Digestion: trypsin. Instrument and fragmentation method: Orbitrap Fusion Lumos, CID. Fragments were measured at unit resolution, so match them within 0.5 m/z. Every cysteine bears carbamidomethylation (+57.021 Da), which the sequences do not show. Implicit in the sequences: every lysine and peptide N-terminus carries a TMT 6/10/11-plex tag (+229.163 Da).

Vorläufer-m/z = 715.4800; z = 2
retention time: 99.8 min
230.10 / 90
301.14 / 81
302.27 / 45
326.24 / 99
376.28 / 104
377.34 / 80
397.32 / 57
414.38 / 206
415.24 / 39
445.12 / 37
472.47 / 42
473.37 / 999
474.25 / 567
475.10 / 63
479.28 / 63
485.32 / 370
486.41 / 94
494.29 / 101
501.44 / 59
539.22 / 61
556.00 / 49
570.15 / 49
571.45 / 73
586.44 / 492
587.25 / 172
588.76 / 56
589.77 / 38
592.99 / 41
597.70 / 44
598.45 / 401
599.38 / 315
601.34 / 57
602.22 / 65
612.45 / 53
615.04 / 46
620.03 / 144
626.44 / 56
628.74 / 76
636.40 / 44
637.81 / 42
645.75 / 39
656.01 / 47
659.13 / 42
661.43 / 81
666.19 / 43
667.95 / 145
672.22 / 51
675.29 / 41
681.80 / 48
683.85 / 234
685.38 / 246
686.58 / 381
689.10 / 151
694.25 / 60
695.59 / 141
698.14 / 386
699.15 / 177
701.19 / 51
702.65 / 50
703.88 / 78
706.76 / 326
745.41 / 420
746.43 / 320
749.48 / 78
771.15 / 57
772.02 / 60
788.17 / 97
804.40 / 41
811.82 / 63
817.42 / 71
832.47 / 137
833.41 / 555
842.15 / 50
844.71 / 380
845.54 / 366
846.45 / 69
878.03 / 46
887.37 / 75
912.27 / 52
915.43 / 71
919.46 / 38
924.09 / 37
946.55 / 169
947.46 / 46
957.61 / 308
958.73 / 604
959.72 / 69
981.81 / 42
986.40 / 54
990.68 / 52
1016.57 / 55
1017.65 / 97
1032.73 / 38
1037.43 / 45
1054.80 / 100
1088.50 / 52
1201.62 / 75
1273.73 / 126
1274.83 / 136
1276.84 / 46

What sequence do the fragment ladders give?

The 2+ precursor ion, m/z 715.4800, has neutral mass 1428.945 Da.

y ladder as read from the C-terminus, with water plus a proton (19.018) as the base:
y1 376.28: +357.26 = K(+229.16)
y2 473.37: +97.09 = P
y3 586.44: +113.07 = L/I
y4 685.38: +98.94 = V
y5 832.47: +147.09 = F
y7 1016.57: +184.10 = maybe A + L/I, or P + S; order not shown
Last y ion to whole peptide (MH+): 413.38 = maybe A + L/I, or P + S, after taking off the terminal +229.16; order not shown

b ladder from the N-terminus, baseline proton = 1.007:
b1 301.14: +300.13 = A with the terminal +229.16
b2 414.38: +113.24 = L/I
b3 485.32: +70.94 = A
b4 598.45: +113.13 = L/I
b5 745.41: +146.96 = F
b6 844.71: +99.30 = V
b7 957.61: +112.90 = L/I
b8 1054.80: +97.19 = P
From the last b ion to the whole peptide (MH+, less water): 357.14 = K(+229.16)

This spectrum was matched to ALALFVLPK, which has a computed mass of 1428.947 Da. Caveat: nothing in these steps tells L from I.

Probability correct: 0.99
Interpreted peaks: 301.14: b1, 376.28: y1, 414.38: b2, 415.24: b2 isotope, 473.37: y2, 485.32: b3, 486.41: b3 isotope, 586.44: y3, 587.25: y3 isotope, 598.45: b4, 685.38: y4, 706.76: p-H2O 2+, 745.41: b5, 832.47: y5, 844.71: b6, 957.61: b7, 1016.57: y7, 1054.80: b8